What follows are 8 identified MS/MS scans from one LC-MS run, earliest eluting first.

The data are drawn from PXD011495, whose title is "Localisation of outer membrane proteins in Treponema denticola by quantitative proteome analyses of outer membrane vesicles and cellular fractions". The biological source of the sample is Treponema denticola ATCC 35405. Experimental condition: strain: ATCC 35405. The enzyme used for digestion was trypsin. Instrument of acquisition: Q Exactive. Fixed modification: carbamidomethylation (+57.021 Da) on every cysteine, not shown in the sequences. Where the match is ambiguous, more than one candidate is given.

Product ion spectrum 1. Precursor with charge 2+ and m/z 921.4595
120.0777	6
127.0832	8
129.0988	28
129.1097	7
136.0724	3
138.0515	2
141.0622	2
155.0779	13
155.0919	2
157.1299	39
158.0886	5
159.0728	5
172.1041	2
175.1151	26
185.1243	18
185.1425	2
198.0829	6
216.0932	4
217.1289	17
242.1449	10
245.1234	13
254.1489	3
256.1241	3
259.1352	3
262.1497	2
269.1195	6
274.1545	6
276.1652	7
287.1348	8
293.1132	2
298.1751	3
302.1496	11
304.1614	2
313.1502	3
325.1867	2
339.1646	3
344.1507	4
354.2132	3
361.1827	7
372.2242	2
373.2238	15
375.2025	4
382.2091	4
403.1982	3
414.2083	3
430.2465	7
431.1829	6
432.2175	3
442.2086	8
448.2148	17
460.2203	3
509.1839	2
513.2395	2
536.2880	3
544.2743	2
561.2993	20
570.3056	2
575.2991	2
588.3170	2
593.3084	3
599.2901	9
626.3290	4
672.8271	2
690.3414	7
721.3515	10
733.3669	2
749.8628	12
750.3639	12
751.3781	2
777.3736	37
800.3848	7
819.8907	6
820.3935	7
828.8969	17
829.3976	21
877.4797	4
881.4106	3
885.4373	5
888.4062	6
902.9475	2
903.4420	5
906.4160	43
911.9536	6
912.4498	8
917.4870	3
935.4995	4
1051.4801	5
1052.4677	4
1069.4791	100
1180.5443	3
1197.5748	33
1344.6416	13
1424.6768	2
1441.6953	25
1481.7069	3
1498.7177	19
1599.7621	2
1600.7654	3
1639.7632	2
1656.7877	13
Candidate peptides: {"AIGTGPFKYESEISGER with an M+1 precursor": "confident"}
Chemical formula: C81H125N21O28
Taxon: Treponema denticola
Precursor neutral mass: 1840.904 Da (M+1 peak)
Residues whose order the peaks leave open: E16-R17
Fragment annotation: y2-NH3 = 287.1348, int YE = 293.1132, int GPF = 302.1496, y2 = 304.1614, int GTGP = 313.1502, b4-H2O = 325.1867, y3 = 361.1827, int PFK = 373.2238, b5-H2O = 382.2091, int TGPF = 403.1982, int GPFK = 430.2465, y4 = 448.2148, int YESE = 509.1839, int PFKY = 536.2880, y5-NH3 = 544.2743, y5 = 561.2993, y10²⁺ = 599.2901, b7-H2O = 626.3290, y11²⁺ = 672.8271, y6 = 690.3414, y12²⁺ = 721.3515, y13²⁺ = 749.8628, y13²⁺ 13C = 750.3639, y7 = 777.3736, y14²⁺ = 800.3848, y15-H2O²⁺ = 819.8907, y15-H2O²⁺ 13C = 820.3935, y15²⁺ = 828.8969, y15²⁺ 13C = 829.3976, y16²⁺ = 885.4373, y8-H2O = 888.4062, y8 = 906.4160, precursor-H2O²⁺ = 911.9536, precursor-NH3²⁺ = 912.4498, b9-H2O = 917.4870, b9 = 935.4995, y9 = 1069.4791, y10-NH3 = 1180.5443, y10 = 1197.5748, y11 = 1344.6416, y12-NH3 = 1424.6768, y12 = 1441.6953, y13 = 1498.7177, y14 = 1599.7621, y14 13C = 1600.7654, y15-NH3 = 1639.7632, y15 = 1656.7877

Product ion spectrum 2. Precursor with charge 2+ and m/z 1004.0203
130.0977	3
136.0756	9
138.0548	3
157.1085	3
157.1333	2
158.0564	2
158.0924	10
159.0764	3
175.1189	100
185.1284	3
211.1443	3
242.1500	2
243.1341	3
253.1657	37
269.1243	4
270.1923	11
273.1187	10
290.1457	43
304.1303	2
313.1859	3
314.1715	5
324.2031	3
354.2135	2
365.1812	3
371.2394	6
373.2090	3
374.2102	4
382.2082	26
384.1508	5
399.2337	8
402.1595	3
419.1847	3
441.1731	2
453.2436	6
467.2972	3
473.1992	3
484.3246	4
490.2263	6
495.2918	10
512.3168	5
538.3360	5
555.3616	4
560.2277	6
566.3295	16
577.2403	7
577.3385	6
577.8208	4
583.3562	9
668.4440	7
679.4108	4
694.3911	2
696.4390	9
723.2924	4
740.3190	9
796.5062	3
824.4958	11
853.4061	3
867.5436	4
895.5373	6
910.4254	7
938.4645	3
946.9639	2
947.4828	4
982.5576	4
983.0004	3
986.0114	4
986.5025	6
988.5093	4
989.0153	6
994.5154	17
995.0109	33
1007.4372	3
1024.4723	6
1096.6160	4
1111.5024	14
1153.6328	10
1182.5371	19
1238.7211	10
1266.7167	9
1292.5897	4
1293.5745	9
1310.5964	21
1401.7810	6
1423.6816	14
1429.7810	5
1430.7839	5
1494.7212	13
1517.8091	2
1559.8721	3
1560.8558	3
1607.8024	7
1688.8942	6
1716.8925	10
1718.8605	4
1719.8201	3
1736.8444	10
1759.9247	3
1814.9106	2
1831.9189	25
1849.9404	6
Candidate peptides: {"LRELAIQASNGIYSAEDR with an M+1 precursor": "confident"}
Chemical formula: C85H140N26O30
Taxon: Treponema denticola
Precursor neutral mass: 2006.026 Da (M+1 peak)
Residues whose order the peaks leave open: L1-R2
Fragment annotation: imm Y = 136.0756, y1-H2O = 157.1085, int LA-CO = 157.1333, y1-NH3 = 158.0924, int AS = 159.0764, y1 = 175.1189, int LA = 185.1284, int IQ = 242.1500, int EL = 243.1341, b2-NH3 = 253.1657, b2 = 270.1923, y2-NH3 = 273.1187, y2 = 290.1457, int AIQ = 313.1859, int ELA = 314.1715, a3 = 371.2394, b3-NH3 = 382.2082, b3 = 399.2337, y3-NH3 = 402.1595, y3 = 419.1847, y4-NH3 = 473.1992, a4 = 484.3246, y4 = 490.2263, b4-NH3 = 495.2918, b4 = 512.3168, a5 = 555.3616, y5-NH3 = 560.2277, b5-NH3 = 566.3295, b5 = 583.3562, a6 = 668.4440, b6-NH3 = 679.4108, b6 = 696.4390, y6-NH3 = 723.2924, y6 = 740.3190, a7 = 796.5062, b7 = 824.4958, y7 = 853.4061, a8 = 867.5436, b8 = 895.5373, y8 = 910.4254, y17-NH3²⁺ = 938.4645, precursor-H2O²⁺ = 994.5154, precursor-NH3²⁺ = 995.0109, y9-NH3 = 1007.4372, y9 = 1024.4723, b10 = 1096.6160, y10 = 1111.5024, b11 = 1153.6328, y11 = 1182.5371, a12 = 1238.7211, b12 = 1266.7167, y12-H2O = 1292.5897, y12-NH3 = 1293.5745, y12 = 1310.5964, a13 = 1401.7810, y13 = 1423.6816, b13 = 1429.7810, b13 13C = 1430.7839, y14 = 1494.7212, y15 = 1607.8024, a16 = 1688.8942, b16 = 1716.8925, y16-NH3 = 1719.8201, y16 = 1736.8444, b17 = 1831.9189

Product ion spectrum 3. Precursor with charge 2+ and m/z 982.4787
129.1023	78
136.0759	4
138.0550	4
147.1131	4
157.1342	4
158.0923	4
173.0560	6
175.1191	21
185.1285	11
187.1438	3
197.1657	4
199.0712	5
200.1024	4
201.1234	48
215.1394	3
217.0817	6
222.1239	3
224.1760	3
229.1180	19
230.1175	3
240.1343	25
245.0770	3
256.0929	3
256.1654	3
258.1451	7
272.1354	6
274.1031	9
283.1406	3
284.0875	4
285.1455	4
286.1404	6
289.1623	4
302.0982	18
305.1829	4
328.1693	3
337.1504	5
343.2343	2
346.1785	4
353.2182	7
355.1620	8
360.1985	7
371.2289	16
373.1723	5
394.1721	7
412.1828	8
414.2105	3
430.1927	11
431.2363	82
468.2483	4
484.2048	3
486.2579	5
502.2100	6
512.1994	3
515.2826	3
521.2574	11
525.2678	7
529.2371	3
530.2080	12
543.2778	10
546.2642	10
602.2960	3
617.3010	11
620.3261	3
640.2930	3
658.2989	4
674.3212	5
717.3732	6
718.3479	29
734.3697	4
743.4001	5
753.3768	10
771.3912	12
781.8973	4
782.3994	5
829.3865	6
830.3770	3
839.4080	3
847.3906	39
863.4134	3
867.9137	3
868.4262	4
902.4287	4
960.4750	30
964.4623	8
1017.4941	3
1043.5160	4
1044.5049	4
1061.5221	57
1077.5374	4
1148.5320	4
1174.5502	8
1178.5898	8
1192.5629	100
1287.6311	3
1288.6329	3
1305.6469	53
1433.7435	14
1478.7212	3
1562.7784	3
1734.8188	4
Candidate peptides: {"DIGDEKIMTIETADAANR with an M+1 precursor": "confident"}
Chemical formula: C80H135N23O32S
Taxon: Treponema denticola
Precursor neutral mass: 1962.943 Da (M+1 peak)
Residues whose order the peaks leave open: D1-I2
Fragment annotation: y1-NH3 = 158.0923, int GD = 173.0560, y1 = 175.1191, int TI-CO = 187.1438, a2 = 201.1234, int TI = 215.1394, int DE-CO = 217.0817, b2 = 229.1180, int DE = 245.0770, a3 = 258.1451, y2-NH3 = 272.1354, int GDE-H2O = 284.0875, b3 = 286.1404, y2 = 289.1623, int GDE = 302.0982, int IMT-H2O = 328.1693, int IMT = 346.1785, int EKI-H2O = 353.2182, int DEK-H2O = 355.1620, y3 = 360.1985, int EKI = 371.2289, int DEK = 373.1723, y4-NH3 = 414.2105, int GDEK = 430.1927, y4 = 431.2363, int DEKI = 486.2579, b5-H2O = 512.1994, y5-NH3 = 529.2371, b5 = 530.2080, y5 = 546.2642, y6 = 617.3010, b6-H2O = 640.2930, b6 = 658.2989, y13²⁺ = 717.3732, y7 = 718.3479, b7-H2O = 753.3768, b7 = 771.3912, y14²⁺ = 781.8973, y14²⁺ 13C = 782.3994, y8-H2O = 829.3865, y15²⁺ = 839.4080, y8 = 847.3906, y16²⁺ = 867.9137, b8 = 902.4287, y9 = 960.4750, y10-H2O = 1043.5160, y10-NH3 = 1044.5049, y10 = 1061.5221, y11-H2O = 1174.5502, y11 = 1192.5629, y12-H2O = 1287.6311, y12-H2O 13C = 1288.6329, y12 = 1305.6469, y13 = 1433.7435, y14 = 1562.7784, y16 = 1734.8188

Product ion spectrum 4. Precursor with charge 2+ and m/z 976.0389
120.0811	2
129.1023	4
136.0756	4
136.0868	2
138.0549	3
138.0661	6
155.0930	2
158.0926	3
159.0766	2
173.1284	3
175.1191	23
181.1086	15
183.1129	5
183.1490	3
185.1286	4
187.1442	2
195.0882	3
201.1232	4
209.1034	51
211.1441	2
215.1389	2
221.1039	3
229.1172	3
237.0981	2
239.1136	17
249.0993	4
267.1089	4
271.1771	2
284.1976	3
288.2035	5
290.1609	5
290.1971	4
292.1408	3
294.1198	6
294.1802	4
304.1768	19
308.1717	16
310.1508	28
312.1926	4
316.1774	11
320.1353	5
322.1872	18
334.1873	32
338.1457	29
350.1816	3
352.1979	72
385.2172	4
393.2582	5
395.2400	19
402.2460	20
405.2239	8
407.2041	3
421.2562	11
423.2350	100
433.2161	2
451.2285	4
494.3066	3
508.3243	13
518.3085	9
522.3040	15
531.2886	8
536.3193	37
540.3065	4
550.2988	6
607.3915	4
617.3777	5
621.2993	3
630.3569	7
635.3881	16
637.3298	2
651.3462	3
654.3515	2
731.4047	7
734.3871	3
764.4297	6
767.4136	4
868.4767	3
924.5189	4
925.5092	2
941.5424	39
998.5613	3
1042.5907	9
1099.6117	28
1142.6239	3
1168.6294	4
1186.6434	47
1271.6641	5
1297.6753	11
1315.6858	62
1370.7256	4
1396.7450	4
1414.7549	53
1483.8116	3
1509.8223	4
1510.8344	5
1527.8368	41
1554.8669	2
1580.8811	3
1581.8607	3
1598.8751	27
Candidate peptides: {"ITHALVESGTPLTVENLR with an M+1 precursor": "confident"}
Chemical formula: C85H144N24O28
Taxon: Treponema denticola
Precursor neutral mass: 1950.063 Da (M+1 peak)
Residues whose order the peaks leave open: I1-T2, P11-L12
Fragment annotation: y1-NH3 = 158.0926, int GT = 159.0766, int TV-CO = 173.1284, y1 = 175.1191, int HA-CO = 181.1086, int TV-H2O = 183.1129, int PL-CO = 183.1490, int AL = 185.1286, a2 = 187.1442, int TV = 201.1232, int HA = 209.1034, int PL = 211.1441, b2 = 215.1389, int TH-H2O = 221.1039, int VE = 229.1172, int TH = 239.1136, y2-NH3 = 271.1771, int ALV = 284.1976, y2 = 288.2035, int THA-H2O = 292.1408, int TPL-H2O = 294.1802, int THA = 310.1508, int TPL = 312.1926, int HAL = 322.1872, b3-H2O = 334.1873, b3 = 352.1979, y3-NH3 = 385.2172, a4 = 395.2400, y3 = 402.2460, b4-H2O = 405.2239, int HALV = 421.2562, b4 = 423.2350, a5 = 508.3243, b5-H2O = 518.3085, y4 = 531.2886, b5 = 536.3193, int PLTVE = 540.3065, a6 = 607.3915, b6-H2O = 617.3777, y5 = 630.3569, b6 = 635.3881, y6 = 731.4047, b7 = 764.4297, y16²⁺ = 868.4767, y8-NH3 = 924.5189, y8 = 941.5424, y9 = 1042.5907, y10 = 1099.6117, y11-H2O = 1168.6294, y11 = 1186.6434, y12-H2O = 1297.6753, y12 = 1315.6858, y13-H2O = 1396.7450, y13 = 1414.7549, y14-H2O = 1509.8223, y14-H2O 13C = 1510.8344, y14 = 1527.8368, y15-NH3 = 1581.8607, y15 = 1598.8751

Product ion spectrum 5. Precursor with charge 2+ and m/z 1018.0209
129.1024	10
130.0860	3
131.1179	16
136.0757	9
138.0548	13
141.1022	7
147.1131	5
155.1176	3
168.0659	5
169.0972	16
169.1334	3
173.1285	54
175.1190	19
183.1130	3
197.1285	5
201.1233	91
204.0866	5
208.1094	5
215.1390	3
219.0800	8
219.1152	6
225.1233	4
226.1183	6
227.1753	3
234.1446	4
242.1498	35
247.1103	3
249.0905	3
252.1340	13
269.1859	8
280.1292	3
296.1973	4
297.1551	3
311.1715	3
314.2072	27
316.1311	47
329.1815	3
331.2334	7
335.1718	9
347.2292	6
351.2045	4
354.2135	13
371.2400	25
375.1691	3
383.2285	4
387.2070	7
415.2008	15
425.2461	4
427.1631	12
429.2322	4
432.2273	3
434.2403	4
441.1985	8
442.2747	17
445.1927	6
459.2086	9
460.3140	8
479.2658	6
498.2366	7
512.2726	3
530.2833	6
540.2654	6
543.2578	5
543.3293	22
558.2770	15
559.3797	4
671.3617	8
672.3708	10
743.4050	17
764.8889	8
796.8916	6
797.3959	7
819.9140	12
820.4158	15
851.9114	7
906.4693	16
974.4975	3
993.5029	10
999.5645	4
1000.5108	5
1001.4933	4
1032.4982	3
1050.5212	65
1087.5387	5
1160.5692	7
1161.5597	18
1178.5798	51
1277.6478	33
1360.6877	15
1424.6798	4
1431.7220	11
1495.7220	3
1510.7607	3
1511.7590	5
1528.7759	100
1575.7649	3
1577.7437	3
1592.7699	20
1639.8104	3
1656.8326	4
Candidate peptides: {"SLLQPAM[+15.9949]VQGSYAETAPVR with an M+1 precursor": "confident"}
Chemical formula: C88H144N24O29S
Taxon: Treponema denticola
Precursor neutral mass: 2034.027 Da (M+1 peak)
Residues whose order the peaks leave open: S1-L2, P17-V18
Fragment annotation: imm Y = 136.0757, int PA-CO = 141.1022, int PA = 169.0972, int PV-CO = 169.1334, a2 = 173.1285, y1 = 175.1190, b2-H2O = 183.1130, int PV = 197.1285, b2 = 201.1233, int AM[+15.9949] = 219.0800, int M[+15.9949]V-CO = 219.1152, int QP = 226.1183, int LL = 227.1753, int LQ = 242.1498, int M[+15.9949]V = 247.1103, b3-H2O = 296.1973, int QPA = 297.1551, b3 = 314.2072, int PAM[+15.9949] = 316.1311, y3-NH3 = 354.2135, y3 = 371.2400, int M[+15.9949]VQ = 375.1691, int PAM[+15.9949]V = 415.2008, int PAM[+15.9949]VQ = 543.2578, y5 = 543.3293, y6 = 672.3708, y7 = 743.4050, y15-CH4SO²⁺ = 764.8889, y15²⁺ = 796.8916, y15²⁺ 13C = 797.3959, y16-H2O²⁺ = 851.9114, y8 = 906.4693, y9 = 993.5029, y10 = 1050.5212, y11-H2O = 1160.5692, y11-NH3 = 1161.5597, y11 = 1178.5798, y12 = 1277.6478, y13-CH4SO = 1360.6877, y13 = 1424.6798, y14-CH4SO = 1431.7220, y14 = 1495.7220, y15-CH4SO = 1528.7759, b15 = 1592.7699, y16-CH4SO = 1656.8326

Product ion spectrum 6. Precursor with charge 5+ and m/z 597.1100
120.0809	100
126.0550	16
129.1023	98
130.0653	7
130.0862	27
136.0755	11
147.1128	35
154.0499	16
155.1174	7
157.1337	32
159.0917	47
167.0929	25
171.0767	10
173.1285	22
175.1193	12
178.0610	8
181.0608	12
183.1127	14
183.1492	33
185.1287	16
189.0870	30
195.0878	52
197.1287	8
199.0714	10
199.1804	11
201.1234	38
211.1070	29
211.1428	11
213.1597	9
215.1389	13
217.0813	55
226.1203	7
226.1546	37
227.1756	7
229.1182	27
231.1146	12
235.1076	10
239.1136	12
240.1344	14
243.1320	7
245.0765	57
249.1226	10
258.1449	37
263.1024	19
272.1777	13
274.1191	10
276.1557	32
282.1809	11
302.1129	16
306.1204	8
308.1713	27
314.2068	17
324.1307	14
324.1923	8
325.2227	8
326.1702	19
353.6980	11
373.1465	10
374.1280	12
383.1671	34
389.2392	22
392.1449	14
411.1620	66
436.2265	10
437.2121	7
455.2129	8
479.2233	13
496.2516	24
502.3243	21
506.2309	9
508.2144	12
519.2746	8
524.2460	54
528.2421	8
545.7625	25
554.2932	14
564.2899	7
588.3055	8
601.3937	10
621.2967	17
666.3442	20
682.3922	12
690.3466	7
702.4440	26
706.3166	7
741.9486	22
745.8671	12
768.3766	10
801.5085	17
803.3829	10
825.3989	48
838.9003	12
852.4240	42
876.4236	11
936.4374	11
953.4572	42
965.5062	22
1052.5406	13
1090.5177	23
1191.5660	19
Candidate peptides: {"SEGHIPLDEFDEEPKVNDKVTVLIEK with an M+1 precursor": "fairly confident"}
Chemical formula: C132H210N32O46
Taxon: Treponema denticola
Precursor neutral mass: 2980.514 Da (M+1 peak)
Residues whose order the peaks leave open: S1-E2, G3-H4, L7-E13, P14-K19
Fragment annotation: imm F = 120.0809, y1-H2O = 129.1023, y1-NH3 = 130.0862, y1 = 147.1128, a2 = 189.0870, b2-H2O = 199.0714, b2 = 217.0813, y2-H2O = 258.1449, y2 = 276.1557, int EGH-H2O = 306.1204, int GHI = 308.1713, int TVL = 314.2068, int EGH = 324.1307, int PKV = 325.2227, int PLD = 326.1702, a4 = 383.1671, y3 = 389.2392, int DEF = 392.1449, b4 = 411.1620, int EGHI = 437.2121, int PLDE = 455.2129, a5 = 496.2516, y4 = 502.3243, b5-H2O = 506.2309, b5 = 524.2460, int PKVND = 554.2932, y5 = 601.3937, b6 = 621.2967, int PKVNDK = 682.3922, y6 = 702.4440, y13²⁺ = 741.9486, y7 = 801.5085, b19²⁺ = 1090.5177

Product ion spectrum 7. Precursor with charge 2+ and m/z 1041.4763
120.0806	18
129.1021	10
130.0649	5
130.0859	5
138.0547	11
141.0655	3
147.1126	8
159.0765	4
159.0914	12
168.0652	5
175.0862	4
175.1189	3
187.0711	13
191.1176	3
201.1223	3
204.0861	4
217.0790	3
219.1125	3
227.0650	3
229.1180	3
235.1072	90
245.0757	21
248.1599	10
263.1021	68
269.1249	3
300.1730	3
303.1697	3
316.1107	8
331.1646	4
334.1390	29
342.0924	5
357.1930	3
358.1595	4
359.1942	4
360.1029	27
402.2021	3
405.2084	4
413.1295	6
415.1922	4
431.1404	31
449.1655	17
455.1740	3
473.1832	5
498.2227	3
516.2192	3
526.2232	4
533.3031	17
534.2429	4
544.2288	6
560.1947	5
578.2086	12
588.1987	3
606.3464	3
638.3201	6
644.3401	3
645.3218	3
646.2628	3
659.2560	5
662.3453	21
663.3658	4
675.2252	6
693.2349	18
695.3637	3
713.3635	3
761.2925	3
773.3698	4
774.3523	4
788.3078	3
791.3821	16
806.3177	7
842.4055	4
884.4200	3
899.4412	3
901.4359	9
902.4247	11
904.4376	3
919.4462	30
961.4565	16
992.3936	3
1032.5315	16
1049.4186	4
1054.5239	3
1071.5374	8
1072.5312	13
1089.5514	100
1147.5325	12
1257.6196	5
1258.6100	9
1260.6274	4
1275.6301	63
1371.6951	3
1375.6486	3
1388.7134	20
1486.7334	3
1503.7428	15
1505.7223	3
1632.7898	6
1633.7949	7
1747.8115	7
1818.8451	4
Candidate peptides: {"DFADEDLWGIQEERETK with an M+1 precursor": "confident"}
Chemical formula: C90H133N23O34
Taxon: Treponema denticola
Precursor neutral mass: 2080.938 Da (M+1 peak)
Residues whose order the peaks leave open: D1-F2, R14-E15
Fragment annotation: imm F = 120.0806, y1-H2O = 129.1021, y1-NH3 = 130.0859, y1 = 147.1126, int AD-CO = 159.0765, imm W = 159.0914, int AD = 187.0711, int FA-CO = 191.1176, int DL-CO = 201.1223, int FA = 219.1125, int DE-H2O = 227.0650, int DL = 229.1180, a2 = 235.1072, int DE = 245.0757, y2 = 248.1599, b2 = 263.1021, int ADE = 316.1107, b3 = 334.1390, int DED-H2O = 342.0924, int LWG = 357.1930, int EDL = 358.1595, y3-H2O = 359.1942, int DED = 360.1029, int EER = 415.1922, int ADED = 431.1404, b4 = 449.1655, int DEDL = 473.1832, y4 = 533.3031, b5-H2O = 560.1947, b5 = 578.2086, y10²⁺ = 638.3201, y5-H2O = 644.3401, y5-NH3 = 645.3218, y5 = 662.3453, b6-H2O = 675.2252, b6 = 693.2349, y6-H2O = 773.3698, b7-H2O = 788.3078, y6 = 791.3821, b7 = 806.3177, y7-H2O = 901.4359, y7-NH3 = 902.4247, y7 = 919.4462, b8 = 992.3936, y8 = 1032.5315, b9 = 1049.4186, y9-H2O = 1071.5374, y9-NH3 = 1072.5312, y9 = 1089.5514, y10-H2O = 1257.6196, y10-NH3 = 1258.6100, y10 = 1275.6301, y11-NH3 = 1371.6951, y11 = 1388.7134, y12 = 1503.7428, y13 = 1632.7898, y13 13C = 1633.7949, y14 = 1747.8115, y15 = 1818.8451

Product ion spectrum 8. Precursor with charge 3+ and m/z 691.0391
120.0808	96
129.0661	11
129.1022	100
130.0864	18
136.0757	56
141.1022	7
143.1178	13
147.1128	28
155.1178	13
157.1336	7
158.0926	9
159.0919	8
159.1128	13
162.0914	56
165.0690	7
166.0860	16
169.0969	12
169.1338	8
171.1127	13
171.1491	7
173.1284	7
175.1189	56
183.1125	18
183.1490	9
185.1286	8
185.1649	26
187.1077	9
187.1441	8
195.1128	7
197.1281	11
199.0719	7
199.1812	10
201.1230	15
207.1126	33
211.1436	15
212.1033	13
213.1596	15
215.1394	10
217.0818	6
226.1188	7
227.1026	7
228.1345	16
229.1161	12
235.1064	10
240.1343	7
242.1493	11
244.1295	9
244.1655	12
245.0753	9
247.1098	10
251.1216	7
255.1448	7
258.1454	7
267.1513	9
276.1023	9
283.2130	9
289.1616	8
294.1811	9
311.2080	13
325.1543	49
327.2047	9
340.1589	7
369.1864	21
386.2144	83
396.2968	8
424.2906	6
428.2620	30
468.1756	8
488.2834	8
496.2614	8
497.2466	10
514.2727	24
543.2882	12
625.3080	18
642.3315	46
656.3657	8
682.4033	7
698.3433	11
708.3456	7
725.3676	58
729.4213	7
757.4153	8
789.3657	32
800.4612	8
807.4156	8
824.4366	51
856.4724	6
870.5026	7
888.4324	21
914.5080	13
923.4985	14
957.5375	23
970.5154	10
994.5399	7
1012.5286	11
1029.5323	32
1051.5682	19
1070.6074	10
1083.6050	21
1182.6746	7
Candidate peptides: {"IKGLLDESVGAVVM[+15.9949]QQPNR with an M+1 precursor": "confident"}
Chemical formula: C88H152N26O29S
Taxon: Treponema denticola
Precursor neutral mass: 2070.095 Da (M+1 peak)
Residues whose order the peaks leave open: I1-S8, V9-A11
Fragment annotation: b3-H2O²⁺ = 141.1022, y1-NH3 = 158.0926, y1 = 175.1189, int SVG-H2O = 226.1188, int VGA = 228.1345, int SVG = 244.1295, y2 = 289.1616, int VGAV = 327.2047, int QPN = 340.1589, y3-NH3 = 369.1864, y3 = 386.2144, y4-H2O = 496.2614, y4-NH3 = 497.2466, y4 = 514.2727, y5-NH3 = 625.3080, y5 = 642.3315, y6-CH4SO = 725.3676, y6 = 789.3657, y7-CH4SO = 824.4366, b8 = 856.4724, y7 = 888.4324, y8-CH4SO = 923.4985, y9-CH4SO = 994.5399, y10-CH4SO = 1051.5682, b11 = 1083.6050, b12 = 1182.6746